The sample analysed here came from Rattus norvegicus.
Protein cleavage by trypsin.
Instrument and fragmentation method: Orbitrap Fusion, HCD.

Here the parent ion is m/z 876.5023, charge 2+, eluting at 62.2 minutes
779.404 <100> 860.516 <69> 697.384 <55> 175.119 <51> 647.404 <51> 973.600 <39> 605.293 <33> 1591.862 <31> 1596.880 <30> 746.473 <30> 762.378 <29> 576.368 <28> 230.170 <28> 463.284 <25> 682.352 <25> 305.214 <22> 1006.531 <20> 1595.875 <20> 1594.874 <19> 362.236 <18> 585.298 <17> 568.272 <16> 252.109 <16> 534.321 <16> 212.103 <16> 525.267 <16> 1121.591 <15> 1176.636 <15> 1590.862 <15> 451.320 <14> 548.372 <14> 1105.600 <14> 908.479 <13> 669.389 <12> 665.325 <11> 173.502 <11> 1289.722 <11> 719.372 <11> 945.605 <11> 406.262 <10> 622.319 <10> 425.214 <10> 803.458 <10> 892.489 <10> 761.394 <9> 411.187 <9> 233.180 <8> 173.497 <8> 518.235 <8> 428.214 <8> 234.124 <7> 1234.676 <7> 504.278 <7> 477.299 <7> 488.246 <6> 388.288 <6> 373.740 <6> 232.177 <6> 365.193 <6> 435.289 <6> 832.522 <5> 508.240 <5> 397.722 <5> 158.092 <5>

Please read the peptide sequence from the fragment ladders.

At charge 2+, a precursor m/z of 876.5023 gives a neutral mass of 1750.990 Da.

Reading from the C-terminal end, the y series starts at water plus a proton (19.018):
y1 175.119: +156.101 = R
y(n) 488.246: +313.127 = a gap (residues unknown)
y(n) 585.298: +97.052 = P
y(n) 682.352: +97.054 = P
y(n) 779.404: +97.052 = P
y(n) 892.489: +113.085 = L/I
y(n) 1006.531: +114.042 = N
y(n) 1105.600: +99.069 = V
y(n) 1176.636: +71.036 = A
y(n) 1289.722: +113.086 = L/I
The gap from the last y ion to the whole peptide (MH+) is 462.28, which corresponds to a gap that fits A + S, or G + T, after taking off the terminal +304.21 (order open)

b series, N-terminal end first, starting from the mass of a proton (1.007):
b1 362.236: +361.229 = G with the terminal +304.21
b2 463.284: +101.048 = T
b3 576.368: +113.084 = L/I
b4 647.404: +71.036 = A
b5 746.473: +99.069 = V
b6 860.516: +114.043 = N
b7 973.600: +113.084 = L/I

Putting the steps together: [+304.2071]-GTLAVNLPPP<gap 313.127>R. This is not a full sequence. Each L may be isoleucine.

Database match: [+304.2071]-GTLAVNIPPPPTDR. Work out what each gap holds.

313.127: PTD, 313.127 by calculation
The peptide's calculated mass is 1750.990 Da.

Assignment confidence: 99%
Peak identities:
158.09  y1-NH3
175.12  y1
305.21  intact tag
362.24  b1
411.19  int(PPTD)
435.29  a2
463.28  b2
488.25  y4
508.24  int(PPPTD)
548.37  a3
568.27  y5-NH3
576.37  b3
585.30  y5
605.29  int(PPPPTD)
647.40  b4
665.33  y6-NH3
682.35  y6
746.47  b5
761.39  y7-H2O
762.38  y7-NH3
779.40  y7
832.52  a6
860.52  b6
892.49  y8
945.61  a7
973.60  b7
1006.53  y9
1105.60  y10
1176.64  y11
1289.72  y12